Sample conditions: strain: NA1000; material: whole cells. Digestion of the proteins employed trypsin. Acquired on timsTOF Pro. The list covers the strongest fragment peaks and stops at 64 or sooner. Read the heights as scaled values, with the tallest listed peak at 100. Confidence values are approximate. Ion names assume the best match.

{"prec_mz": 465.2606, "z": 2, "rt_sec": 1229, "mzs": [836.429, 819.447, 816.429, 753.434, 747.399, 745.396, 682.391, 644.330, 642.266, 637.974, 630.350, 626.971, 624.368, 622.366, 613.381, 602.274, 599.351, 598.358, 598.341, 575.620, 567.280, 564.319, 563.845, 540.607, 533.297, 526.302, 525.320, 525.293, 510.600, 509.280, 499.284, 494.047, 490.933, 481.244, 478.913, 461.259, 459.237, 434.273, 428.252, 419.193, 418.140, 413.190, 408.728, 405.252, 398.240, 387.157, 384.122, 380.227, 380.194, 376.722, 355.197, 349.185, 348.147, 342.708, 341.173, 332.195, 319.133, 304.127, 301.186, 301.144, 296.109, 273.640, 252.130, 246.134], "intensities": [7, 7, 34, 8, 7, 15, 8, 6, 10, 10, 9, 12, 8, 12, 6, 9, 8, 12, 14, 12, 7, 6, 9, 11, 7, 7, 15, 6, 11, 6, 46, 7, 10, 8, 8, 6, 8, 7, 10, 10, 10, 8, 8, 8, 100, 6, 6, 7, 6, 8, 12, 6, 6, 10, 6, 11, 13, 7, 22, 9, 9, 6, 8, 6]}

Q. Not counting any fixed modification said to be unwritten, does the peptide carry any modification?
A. Yes. On the peptide: oxidation on M3.

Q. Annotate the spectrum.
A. 301.186 = y3 +PGK, 398.240 = y4 +P, 499.284 = y5 +T, 598.358 = y6 +V, 745.396 = y7 +M[Oxidation], 816.429 = y8 +A, 380.227 = y4-H2O, 419.193 = int AM[Oxidation]VT

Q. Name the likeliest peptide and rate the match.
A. IAM[Oxidation]VTPPGK
Assignment confidence: firm, 99%

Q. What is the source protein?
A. Histidinol dehydrogenase (hisD, Q9A5V1), residues 156 to 164.

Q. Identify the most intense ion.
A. At m/z 398.240: y4, corresponding to the last 4 residues (PPGK), charge 1+.